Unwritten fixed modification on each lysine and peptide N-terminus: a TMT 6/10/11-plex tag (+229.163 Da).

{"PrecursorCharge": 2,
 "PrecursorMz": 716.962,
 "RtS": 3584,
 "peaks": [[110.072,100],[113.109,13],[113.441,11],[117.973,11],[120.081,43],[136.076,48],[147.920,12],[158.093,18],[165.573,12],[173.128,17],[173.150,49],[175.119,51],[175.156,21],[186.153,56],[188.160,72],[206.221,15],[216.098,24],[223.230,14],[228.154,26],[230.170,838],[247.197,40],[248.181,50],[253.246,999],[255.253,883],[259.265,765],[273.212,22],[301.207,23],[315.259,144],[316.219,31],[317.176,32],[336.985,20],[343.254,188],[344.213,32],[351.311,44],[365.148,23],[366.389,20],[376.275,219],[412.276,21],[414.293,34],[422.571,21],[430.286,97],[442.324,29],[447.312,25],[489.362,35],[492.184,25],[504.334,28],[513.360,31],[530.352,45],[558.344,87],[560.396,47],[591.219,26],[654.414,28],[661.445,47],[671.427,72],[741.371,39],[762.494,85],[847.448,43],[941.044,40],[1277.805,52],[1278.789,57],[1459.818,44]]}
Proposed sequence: LSQLTTALK
Reliability: secure
Modified residues: only the fixed ones | Elemental formula: C59[13C]8H119N13[15N]2O18 | Monoisotopic mass: 1431.9067 Da | Intensity explained: 32% | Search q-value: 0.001 | Species: Pisum sativum | Observed mass: 1431.909 Da
Peak labels:
230.170	tag ion
315.259	a1
343.254	b1
376.275	y1
412.276	b2-H2O
430.286	b2
489.362	y2
530.352	a3
558.344	b3
560.396	y3
661.445	y4
671.427	b4
762.494	y5

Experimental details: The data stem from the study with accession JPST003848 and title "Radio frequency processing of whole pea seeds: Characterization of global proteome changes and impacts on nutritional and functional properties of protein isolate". The biological material was derived from Lathyrus oleraceus subsp. oleraceus. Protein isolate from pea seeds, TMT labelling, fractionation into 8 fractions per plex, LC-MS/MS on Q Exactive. Sample details: material: seed protein isolate. The proteins were cleaved with trypsin. Source instrument: Q Exactive.